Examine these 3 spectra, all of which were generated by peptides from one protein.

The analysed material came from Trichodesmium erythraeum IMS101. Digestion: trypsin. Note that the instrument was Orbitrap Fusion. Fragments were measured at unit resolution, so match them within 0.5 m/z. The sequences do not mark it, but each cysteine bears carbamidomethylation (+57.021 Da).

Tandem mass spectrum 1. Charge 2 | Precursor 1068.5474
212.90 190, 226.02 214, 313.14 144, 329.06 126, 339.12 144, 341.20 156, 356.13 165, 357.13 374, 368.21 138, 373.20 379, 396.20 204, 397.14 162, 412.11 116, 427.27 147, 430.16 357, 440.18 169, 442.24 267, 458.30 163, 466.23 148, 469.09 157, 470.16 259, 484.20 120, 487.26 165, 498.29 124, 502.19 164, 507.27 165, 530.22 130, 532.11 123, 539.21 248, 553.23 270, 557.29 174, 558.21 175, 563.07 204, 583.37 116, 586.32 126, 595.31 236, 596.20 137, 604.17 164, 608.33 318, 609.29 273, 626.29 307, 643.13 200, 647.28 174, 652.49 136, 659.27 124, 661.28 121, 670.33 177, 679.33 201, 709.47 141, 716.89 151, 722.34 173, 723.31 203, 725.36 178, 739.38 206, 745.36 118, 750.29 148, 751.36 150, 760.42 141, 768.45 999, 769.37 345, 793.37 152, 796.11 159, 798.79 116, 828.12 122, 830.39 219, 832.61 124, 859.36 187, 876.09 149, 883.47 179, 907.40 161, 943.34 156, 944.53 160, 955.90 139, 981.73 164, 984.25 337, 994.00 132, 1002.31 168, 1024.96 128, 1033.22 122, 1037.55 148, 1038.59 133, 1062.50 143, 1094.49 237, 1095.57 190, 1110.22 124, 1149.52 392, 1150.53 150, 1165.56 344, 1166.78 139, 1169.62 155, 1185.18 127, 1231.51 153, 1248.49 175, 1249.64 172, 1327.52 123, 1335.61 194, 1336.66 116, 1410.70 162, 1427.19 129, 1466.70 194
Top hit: IPQMTVMGIAGPGDPLANPEK
Estimated probability: 0.99
Interpreted peaks: {"768.45": "y7", "373.20": "y3", "769.37": "y7 isotope", "1165.56": "y12", "553.23": "b5-18", "442.24": "a4", "470.16": "b4 or y4-17", "1094.49": "y11", "830.39": "a8", "1335.61": "y14", "1466.70": "y15", "1095.57": "y11 isotope", "883.47": "y8", "670.33": "b6", "558.21": "y5", "487.26": "y4", "356.13": "y3-17", "751.36": "y7-17", "1037.55": "y10", "339.12": "b3", "1336.66": "y14 isotope", "583.37": "y12^2"}

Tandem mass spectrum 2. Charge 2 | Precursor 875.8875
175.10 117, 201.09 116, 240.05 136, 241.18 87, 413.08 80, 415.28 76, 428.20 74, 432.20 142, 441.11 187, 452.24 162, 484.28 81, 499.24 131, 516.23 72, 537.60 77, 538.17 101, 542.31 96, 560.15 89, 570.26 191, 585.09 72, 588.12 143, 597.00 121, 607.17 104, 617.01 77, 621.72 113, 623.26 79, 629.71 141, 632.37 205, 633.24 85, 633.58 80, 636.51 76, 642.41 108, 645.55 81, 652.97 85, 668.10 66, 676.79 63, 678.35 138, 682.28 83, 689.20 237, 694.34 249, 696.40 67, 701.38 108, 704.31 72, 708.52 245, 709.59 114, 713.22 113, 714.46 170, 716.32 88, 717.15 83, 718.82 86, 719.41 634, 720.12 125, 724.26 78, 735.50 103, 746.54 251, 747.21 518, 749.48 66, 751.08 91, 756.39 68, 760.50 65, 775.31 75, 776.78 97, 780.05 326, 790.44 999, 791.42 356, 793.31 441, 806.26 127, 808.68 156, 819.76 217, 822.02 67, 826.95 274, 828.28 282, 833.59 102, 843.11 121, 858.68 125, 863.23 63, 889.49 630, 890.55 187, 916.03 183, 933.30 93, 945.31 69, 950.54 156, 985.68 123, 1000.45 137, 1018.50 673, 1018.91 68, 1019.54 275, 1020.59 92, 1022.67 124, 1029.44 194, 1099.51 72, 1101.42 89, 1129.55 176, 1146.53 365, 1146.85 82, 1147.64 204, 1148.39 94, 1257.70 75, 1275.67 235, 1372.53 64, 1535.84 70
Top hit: GCGSNEQEVASSIQER
Estimated probability: 0.99
Interpreted peaks: {"790.44": "y7", "1018.50": "y9", "719.41": "y6", "889.49": "y8", "1146.53": "y10", "791.42": "y7 isotope", "1275.67": "y11", "632.37": "y5", "890.55": "y8 isotope", "1129.55": "y10-17", "588.12": "b6-17", "432.20": "y3", "175.10": "y1", "701.38": "y6-18", "1101.42": "b11-18", "716.32": "b7-17", "633.24": "y5 isotope", "415.28": "y3-17", "1257.70": "y11-18"}

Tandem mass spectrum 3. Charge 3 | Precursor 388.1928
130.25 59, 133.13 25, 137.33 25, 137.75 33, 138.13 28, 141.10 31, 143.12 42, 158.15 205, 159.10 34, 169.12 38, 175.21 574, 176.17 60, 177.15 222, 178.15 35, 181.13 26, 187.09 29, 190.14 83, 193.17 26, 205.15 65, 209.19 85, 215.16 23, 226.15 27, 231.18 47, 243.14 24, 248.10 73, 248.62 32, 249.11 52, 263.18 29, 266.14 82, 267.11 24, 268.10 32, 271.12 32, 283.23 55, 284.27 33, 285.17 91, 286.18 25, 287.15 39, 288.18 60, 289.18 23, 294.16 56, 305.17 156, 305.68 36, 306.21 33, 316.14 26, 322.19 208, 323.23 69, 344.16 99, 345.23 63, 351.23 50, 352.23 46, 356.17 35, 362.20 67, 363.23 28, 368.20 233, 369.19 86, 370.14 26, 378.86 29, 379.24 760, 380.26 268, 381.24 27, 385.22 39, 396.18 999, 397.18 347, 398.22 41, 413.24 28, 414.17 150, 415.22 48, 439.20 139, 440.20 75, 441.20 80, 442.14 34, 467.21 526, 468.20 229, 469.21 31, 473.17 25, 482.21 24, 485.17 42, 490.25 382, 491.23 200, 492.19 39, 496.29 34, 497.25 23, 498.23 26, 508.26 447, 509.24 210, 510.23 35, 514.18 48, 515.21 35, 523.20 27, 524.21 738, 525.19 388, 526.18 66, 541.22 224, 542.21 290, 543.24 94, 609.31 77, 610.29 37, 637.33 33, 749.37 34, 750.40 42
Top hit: EFHAGIEGFR
Estimated probability: 0.99
Interpreted peaks: {"396.18": "b3-18", "379.24": "y3", "524.21": "b5-18", "175.21": "y1", "467.21": "b4-18", "508.26": "y4", "490.25": "y4-18", "397.18": "b3-18 isotope", "542.21": "b5", "380.26": "y3 isotope", "322.19": "y2", "158.15": "y1-17", "305.17": "y2-17", "414.17": "b3", "543.24": "b5 isotope", "190.14": "y3^2", "415.22": "b3 isotope", "485.17": "b4", "749.37": "y7"}

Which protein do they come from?
FeMo cofactor biosynthesis protein NifB (Tery_4133, Q10X83).

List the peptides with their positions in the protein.
GCGSNEQEVASSIQER (34-49), IPQMTVMGIAGPGDPLANPEK (117-137), EFHAGIEGFR (345-354).

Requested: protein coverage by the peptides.
Out of 489 residues, 47; that is 10%.